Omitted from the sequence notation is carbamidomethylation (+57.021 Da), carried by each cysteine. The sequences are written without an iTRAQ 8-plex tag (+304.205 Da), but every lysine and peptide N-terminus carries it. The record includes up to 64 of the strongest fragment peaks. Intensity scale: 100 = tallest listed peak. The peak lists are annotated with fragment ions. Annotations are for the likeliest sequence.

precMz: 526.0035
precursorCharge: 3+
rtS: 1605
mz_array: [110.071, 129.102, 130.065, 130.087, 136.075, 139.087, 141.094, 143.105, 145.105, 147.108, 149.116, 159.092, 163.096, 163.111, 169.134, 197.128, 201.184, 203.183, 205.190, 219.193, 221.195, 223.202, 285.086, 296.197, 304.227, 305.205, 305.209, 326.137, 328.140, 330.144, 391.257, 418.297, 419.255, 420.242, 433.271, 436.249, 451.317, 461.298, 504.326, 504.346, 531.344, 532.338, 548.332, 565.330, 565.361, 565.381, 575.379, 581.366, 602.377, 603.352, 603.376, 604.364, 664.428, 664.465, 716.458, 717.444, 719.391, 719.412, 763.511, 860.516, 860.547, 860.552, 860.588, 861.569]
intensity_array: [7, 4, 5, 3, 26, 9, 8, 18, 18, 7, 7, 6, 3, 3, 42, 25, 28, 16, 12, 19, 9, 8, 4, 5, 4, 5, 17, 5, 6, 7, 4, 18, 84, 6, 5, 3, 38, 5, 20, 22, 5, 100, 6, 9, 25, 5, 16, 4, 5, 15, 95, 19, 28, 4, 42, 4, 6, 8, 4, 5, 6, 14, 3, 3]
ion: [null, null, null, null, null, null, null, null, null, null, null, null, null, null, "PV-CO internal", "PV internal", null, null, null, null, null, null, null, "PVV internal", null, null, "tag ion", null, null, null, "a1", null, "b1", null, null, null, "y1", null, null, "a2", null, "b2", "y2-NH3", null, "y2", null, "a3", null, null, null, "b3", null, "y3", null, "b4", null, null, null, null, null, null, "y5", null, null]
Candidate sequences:
* NLAIPVVNK (0.99)
Error: -5.2 ppm
Intensity explained: 58%
Protein match: Rap1 GTPase-GDP dissociation stimulator 1 (RAP1GDS1, A0ABI7Y9G1)
Protein positions: 387-395
Neutral mass: 1574.989 Da
Stretches of unproven order: P5-V6

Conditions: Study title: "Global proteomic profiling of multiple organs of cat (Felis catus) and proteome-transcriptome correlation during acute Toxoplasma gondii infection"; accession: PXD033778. In terms of species, the sample is from Felis catus. The protein sample was treated with trypsin for digestion. Instrument = TripleTOF 5600.